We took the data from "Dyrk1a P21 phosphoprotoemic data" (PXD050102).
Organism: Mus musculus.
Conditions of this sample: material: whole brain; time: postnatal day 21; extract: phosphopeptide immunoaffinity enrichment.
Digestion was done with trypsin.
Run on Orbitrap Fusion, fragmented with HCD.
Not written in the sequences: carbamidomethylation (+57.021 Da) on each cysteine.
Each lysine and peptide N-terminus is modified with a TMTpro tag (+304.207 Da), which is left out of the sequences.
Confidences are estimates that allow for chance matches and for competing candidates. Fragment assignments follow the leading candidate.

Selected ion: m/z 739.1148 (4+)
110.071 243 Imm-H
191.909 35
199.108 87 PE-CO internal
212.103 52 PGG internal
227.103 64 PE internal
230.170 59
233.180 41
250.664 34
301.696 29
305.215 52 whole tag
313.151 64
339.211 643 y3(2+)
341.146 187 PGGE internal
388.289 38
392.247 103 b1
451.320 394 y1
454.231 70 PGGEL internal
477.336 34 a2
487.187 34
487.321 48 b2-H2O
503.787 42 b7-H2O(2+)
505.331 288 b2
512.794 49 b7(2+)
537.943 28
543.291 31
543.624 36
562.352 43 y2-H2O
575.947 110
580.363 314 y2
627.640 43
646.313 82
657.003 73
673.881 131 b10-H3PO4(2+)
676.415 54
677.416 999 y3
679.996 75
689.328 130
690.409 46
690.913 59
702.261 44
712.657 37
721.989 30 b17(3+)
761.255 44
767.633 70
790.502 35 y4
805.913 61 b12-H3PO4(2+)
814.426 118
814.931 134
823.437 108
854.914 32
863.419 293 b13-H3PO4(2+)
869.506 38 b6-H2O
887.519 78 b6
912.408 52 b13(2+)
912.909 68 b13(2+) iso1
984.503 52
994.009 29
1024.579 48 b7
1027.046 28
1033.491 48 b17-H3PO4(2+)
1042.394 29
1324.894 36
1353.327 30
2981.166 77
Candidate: SLPPSTHPRS[+79.9663]PS[+79.9663]DPGGELPEK 99%
Mods: phosphorylation on S10 and phosphorylation on S12
Molecular formula: C110[13C]14H201N29[15N]4O45P2
Explained intensity: 70%
Bonds covered: 9 of 20
Species: Mus musculus
Residues whose order the peaks leave open: P3-T6, P8-D13, P14-E17